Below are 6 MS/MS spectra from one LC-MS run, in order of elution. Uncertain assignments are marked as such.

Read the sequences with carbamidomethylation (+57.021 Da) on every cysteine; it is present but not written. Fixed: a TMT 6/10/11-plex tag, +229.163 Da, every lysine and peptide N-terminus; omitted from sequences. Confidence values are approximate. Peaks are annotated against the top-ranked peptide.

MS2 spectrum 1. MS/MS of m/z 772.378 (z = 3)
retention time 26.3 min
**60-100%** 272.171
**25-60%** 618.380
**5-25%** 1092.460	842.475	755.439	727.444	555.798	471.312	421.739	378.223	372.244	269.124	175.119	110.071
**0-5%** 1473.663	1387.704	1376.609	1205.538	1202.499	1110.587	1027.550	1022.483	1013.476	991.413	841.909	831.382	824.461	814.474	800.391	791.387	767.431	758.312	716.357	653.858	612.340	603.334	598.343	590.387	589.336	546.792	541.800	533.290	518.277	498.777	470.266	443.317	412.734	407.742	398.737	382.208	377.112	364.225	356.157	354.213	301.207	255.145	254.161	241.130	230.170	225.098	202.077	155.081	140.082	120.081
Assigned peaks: y1 175.12; y2 272.17; y6 716.36; y7 831.38; y8 991.41; y9 1092.46; y10 1205.54; y12 1376.61; y13 1473.66; b1 301.21; b2 372.24; b3 471.31; b4 618.38; b5 755.44; b5²⁺ 378.22; b6 842.48; b6²⁺ 421.74; b7²⁺ 470.27; b8²⁺ 498.78; b9 1110.59; b9²⁺ 555.80; b10²⁺ 612.34; b13²⁺ 800.39; b17²⁺ 1022.48; y2-H2O 254.16; y2-NH3 255.15; b6-H2O 824.46; b6-H2O²⁺ 412.73; b9-H2O²⁺ 546.79; b10-H2O²⁺ 603.33; b11-H2O²⁺ 653.86; b13-H2O²⁺ 791.39; b14-H2O²⁺ 841.91; b17-H2O²⁺ 1013.48; a3 443.32; a4 590.39; a5 727.44; a6 814.47; int. PG 155.08; int. HS 225.10; int. PGN 269.12; int. SPGN 356.16; int. TCD 377.11; int. PGNI 382.21; imm(H) 110.07; imm(F) 120.08; intact tag 230.17
First choice: AAVFHSPGNITCDTVEDPR
How sure: confident
Formula: C96[13C]4H156N27[15N]O33S | Measured neutral mass: 2314.112 Da

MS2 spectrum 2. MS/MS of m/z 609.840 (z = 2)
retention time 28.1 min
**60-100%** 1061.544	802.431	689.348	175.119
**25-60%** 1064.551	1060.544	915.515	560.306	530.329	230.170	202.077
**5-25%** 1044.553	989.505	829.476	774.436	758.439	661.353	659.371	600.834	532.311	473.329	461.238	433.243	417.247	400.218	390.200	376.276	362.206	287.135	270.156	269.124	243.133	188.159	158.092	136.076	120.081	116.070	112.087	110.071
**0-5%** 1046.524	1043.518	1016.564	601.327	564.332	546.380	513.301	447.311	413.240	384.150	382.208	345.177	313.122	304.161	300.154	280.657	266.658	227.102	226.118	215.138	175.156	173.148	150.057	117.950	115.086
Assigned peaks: y1 175.12; y2 304.16; y3 417.25; y4 530.33; y5 659.37; y6 758.44; y7 829.48; b1 390.20; b2 461.24; b3 560.31; b4 689.35; b5 802.43; b6 915.52; b7 1044.55; y1-NH3 158.09; y2-NH3 287.14; y3-NH3 400.22; y4-NH3 513.30; a1 362.21; a2 433.24; a3 532.31; a4 661.35; a5 774.44; a7 1016.56; prec-H2O²⁺ 600.83; prec-NH3²⁺ 601.33; int. EI-CO 215.14; int. EI 243.13; int. AVE 300.15; int. AVEI 413.24; imm(R-NH3) 112.09; intact tag 230.17
First choice: CAVEILER
How sure: confident
Formula: C49[13C]4H92N13[15N]O16S | Protein match: methylmalonyl-CoA mutase (EG352_13895, A0AAD0YUW3) | Location: 695-702 | Measured neutral mass: 1217.665 Da

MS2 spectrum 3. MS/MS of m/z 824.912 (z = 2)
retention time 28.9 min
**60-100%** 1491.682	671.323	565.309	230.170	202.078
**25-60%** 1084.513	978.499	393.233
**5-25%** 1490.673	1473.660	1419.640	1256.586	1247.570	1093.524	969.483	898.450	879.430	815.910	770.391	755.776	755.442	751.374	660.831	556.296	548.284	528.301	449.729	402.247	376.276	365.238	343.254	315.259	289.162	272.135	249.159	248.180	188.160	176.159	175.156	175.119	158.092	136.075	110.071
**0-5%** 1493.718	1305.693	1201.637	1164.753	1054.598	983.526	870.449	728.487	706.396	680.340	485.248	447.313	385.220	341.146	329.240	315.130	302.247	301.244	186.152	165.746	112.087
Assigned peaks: y1 175.12; y3 289.16; y4 402.25; y5 565.31; y6 680.34; y7 751.37; y8 879.43; y9 978.50; y10 1093.52; y11 1256.59; b1 393.23; b2 556.30; b3 671.32; b4 770.39; b5 898.45; b6 969.48; b7 1084.51; b8 1247.57; y1-NH3 158.09; y3-NH3 272.14; y4-NH3 385.22; y5-NH3 548.28; a1 365.24; a2 528.30; a5 870.45; prec-H2O²⁺ 815.91; int. QAD 315.13; imm(R-NH3) 112.09; imm(Y) 136.08; intact tag 230.17
First choice: YYDVQADYIGGR
How sure: tentative
Other candidates: YYDVQADYLGGR, doubtful
Measured neutral mass: 1647.809 Da

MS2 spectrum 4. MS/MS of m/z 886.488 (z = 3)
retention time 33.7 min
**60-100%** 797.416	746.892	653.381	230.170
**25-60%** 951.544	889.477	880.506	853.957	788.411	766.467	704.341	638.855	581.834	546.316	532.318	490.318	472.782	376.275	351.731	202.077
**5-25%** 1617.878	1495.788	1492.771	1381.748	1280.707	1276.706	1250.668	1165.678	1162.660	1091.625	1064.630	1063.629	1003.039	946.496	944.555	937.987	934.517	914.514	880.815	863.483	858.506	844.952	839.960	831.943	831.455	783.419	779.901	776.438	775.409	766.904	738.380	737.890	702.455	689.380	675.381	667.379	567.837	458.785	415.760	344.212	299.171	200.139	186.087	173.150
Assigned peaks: y1 376.28; y2 490.32; y3 653.38; y4 766.47; y5 880.51; y6 951.54; y7 1064.63; y8 1165.68; y9 1280.71; y10 1381.75; y11 1495.79; b2 702.46; b2²⁺ 351.73; b3²⁺ 415.76; b4 944.56; b4²⁺ 472.78; b5 1091.63; b5²⁺ 546.32; b6 1162.66; b6²⁺ 581.83; b7 1276.71; b7²⁺ 638.86; b8²⁺ 689.38; b9 1492.77; b9²⁺ 746.89; b10²⁺ 797.42; b11²⁺ 853.96; b12²⁺ 889.48; b13²⁺ 946.50; b14²⁺ 1003.04; y5-NH3 863.48; y6-NH3 934.52; y12-NH3²⁺ 775.41; b9-H2O²⁺ 737.89; b9-NH3²⁺ 738.38; b10-H2O²⁺ 788.41; b11-H2O²⁺ 844.95; b13-NH3²⁺ 937.99; a5 1063.63; prec-NH3³⁺ 880.82; int. AN 186.09; int. LAN 299.17; intact tag 230.17
First choice: KDQNFANTDTLANLYNK
How sure: confident
Formula: C109[13C]12H192N27[15N]3O36 | Protein match: DUF255 domain-containing protein (EU348_03420, A0A411DIR9) | Location: 335-351 | Measured neutral mass: 2656.442 Da

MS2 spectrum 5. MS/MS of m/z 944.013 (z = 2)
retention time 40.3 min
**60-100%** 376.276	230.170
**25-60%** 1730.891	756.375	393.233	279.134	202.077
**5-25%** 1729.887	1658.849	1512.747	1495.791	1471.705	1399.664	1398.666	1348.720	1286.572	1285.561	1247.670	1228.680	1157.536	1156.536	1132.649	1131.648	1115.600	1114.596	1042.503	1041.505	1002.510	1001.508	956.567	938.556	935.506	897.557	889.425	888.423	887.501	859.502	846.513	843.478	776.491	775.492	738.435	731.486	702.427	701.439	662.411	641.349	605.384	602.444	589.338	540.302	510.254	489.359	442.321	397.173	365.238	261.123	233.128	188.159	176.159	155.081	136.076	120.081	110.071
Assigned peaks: y1 376.28; y2 489.36; y3 602.44; y4 731.49; y5 846.51; y8 1131.65; b1 393.23; b2 540.30; b3 641.35; b4 756.38; b7 1041.51; b8 1156.54; b10 1398.67; a1 365.24; prec-NH3²⁺ 935.51; imm(F) 120.08; imm(Y) 136.08; intact tag 230.17; y8 iso1 1132.65; b8 iso1 1157.54
First choice: YFTDADVDELIK
How sure: confident
Formula: C81[13C]8H137N15[15N]2O27 | Protein match: DUF2059 domain-containing protein (EU348_13885, A0A411DPI8) | Location: 84-95 | Measured neutral mass: 1886.011 Da

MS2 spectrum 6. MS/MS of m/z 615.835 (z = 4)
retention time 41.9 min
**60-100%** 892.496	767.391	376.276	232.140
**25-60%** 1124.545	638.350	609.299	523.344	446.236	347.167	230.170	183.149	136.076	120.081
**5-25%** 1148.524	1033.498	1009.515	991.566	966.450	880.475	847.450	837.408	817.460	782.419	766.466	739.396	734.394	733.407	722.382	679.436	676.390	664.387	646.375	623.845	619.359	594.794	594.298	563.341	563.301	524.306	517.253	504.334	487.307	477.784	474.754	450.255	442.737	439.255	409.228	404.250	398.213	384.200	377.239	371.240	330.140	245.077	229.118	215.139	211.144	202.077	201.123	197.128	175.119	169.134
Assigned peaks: y1 376.28; y2 523.34; y4 679.44; y5 766.47; b1 377.24; b3 563.30; b4 676.39; b5 733.41; b6 847.45; y9-H2O²⁺ 619.36; imm(F) 120.08; intact tag 230.17
First choice: FADIGNTQELQFTSGVFK
How sure: confident
Formula: C107[13C]8H176N24[15N]2O33 | Measured neutral mass: 2459.311 Da

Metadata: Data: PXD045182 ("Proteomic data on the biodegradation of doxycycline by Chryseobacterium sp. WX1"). The sample was prepared from Chryseobacterium sp. P567. Cells lysed in 8 M urea/1% SDS with sonication, BCA quantified, reduced, alkylated, digested; peptides TMT-labelled, pooled, fractionated by high-pH C18 UPLC; fractions analysed on Orbitrap Exploris 480. Sample conditions: strain: WX1; material: cells; time: 24 h; medium: doxycycline degradation medium. The proteins were cleaved with trypsin. Recorded with HCD fragmentation (instrument: Orbitrap Exploris 480).